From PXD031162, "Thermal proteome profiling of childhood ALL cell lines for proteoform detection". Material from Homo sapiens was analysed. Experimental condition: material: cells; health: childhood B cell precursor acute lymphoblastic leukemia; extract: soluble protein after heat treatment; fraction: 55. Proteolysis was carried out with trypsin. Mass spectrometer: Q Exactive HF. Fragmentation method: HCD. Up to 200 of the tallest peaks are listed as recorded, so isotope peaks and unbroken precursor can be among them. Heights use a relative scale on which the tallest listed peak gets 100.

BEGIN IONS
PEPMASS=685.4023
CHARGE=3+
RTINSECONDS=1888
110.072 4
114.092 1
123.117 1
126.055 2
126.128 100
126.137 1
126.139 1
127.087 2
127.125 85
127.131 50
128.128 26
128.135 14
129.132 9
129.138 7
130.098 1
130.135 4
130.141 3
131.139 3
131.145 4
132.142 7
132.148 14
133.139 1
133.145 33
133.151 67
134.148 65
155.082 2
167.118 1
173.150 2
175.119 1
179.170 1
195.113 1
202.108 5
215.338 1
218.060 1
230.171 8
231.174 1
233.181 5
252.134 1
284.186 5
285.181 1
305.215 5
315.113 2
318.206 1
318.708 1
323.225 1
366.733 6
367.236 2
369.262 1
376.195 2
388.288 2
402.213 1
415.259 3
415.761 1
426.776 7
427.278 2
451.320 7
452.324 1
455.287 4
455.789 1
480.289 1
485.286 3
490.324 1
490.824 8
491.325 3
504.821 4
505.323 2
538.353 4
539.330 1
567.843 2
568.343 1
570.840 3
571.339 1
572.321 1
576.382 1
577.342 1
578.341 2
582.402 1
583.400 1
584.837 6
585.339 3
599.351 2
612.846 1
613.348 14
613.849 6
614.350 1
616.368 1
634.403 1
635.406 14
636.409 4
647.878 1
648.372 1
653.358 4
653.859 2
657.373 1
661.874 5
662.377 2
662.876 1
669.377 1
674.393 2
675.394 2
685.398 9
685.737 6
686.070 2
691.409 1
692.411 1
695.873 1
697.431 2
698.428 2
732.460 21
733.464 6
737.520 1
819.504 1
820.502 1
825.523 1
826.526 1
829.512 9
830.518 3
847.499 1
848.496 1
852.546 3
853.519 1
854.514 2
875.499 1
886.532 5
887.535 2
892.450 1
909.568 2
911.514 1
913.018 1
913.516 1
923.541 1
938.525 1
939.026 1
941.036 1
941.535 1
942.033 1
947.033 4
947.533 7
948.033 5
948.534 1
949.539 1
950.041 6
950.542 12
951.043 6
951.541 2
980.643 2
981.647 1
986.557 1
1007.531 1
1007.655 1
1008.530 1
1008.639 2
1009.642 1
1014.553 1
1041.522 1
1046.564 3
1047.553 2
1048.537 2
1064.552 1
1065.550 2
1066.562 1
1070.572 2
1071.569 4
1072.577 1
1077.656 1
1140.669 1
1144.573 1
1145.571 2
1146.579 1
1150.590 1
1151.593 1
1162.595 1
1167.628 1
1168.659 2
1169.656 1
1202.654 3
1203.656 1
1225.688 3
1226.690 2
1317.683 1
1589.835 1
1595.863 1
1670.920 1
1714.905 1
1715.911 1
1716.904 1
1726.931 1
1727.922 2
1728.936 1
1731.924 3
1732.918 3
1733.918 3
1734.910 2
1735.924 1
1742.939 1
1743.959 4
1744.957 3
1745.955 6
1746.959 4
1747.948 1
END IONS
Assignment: [TMTpro]-K[TMTpro]DGVC[Carbamidomethyl]GPPPSK[TMTpro] (prob. 0.99)
Modifications: a TMTpro tag on the N-terminus, a TMTpro tag on K1, carbamidomethylation on C5 and a TMTpro tag on K11; Cleavages seen: 10 of 10; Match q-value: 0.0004; From protein: RNA cytosine C(5)-methyltransferase NSUN2 (NSUN2, Q08J23); Protein positions: 498-508; Taxon: Homo sapiens; Measured neutral mass: 2053.185 Da; Order taken from the database: none
Fragment annotation:
451.320  y1+ +K[TMTpro]
538.353  y2+ +S
635.406  y3+ +P
318.206  y3++
732.460  y4+ +P
366.733  y4++
829.512  y5+ +P
415.259  y5++
886.532  y6+ +G
1046.564  y7+ +C[Carbamidomethyl]
1202.654  y9+ +GV
1317.683  y10+ +D
737.520  b1+ +[TMTpro]-K[TMTpro]
369.262  b1++
852.546  b2+ +D
426.776  b2++
909.568  b3+ +G
455.287  b3++
1008.639  b4+ +V
504.821  b4++
1168.659  b5+ +C[Carbamidomethyl]
584.837  b5++
1225.688  b6+ +G
613.348  b6++
661.874  b7++ +P
653.358  b7-NH3++
980.643  a4+
1140.669  a5+
685.398  p+++
127.087  internal GP-CO
155.082  internal GP
167.118  internal PP-CO
195.113  internal PP
218.060  internal C[Carbamidomethyl]G
252.134  internal GPP
315.113  internal C[Carbamidomethyl]GP
305.215  whole tag
126.128  tag reporter
126.137  tag reporter
127.125  tag reporter
127.131  tag reporter
128.128  tag reporter
128.135  tag reporter
129.132  tag reporter
129.138  tag reporter
130.135  tag reporter
130.141  tag reporter
131.139  tag reporter
131.145  tag reporter
132.142  tag reporter
132.148  tag reporter
133.139  tag reporter
133.145  tag reporter
133.151  tag reporter
134.148  tag reporter
318.708  y3++ isotope
367.236  y4++ isotope
415.761  y5++ isotope
427.278  b2++ isotope
452.324  y1+ isotope
455.789  b3++ isotope
505.323  b4++ isotope
585.339  b5++ isotope
613.849  b6++ isotope
614.350  b6++ 2nd isotope
636.409  y3+ isotope
653.859  b7-NH3++ isotope
662.377  b7++ isotope
662.876  b7++ 2nd isotope
685.737  p+++ isotope
686.070  p+++ 2nd isotope
733.464  y4+ isotope
830.518  y5+ isotope
887.535  y6+ isotope
981.647  a4+ isotope
1009.642  b4+ isotope
1169.656  b5+ isotope
1203.656  y9+ isotope
1226.690  b6+ isotope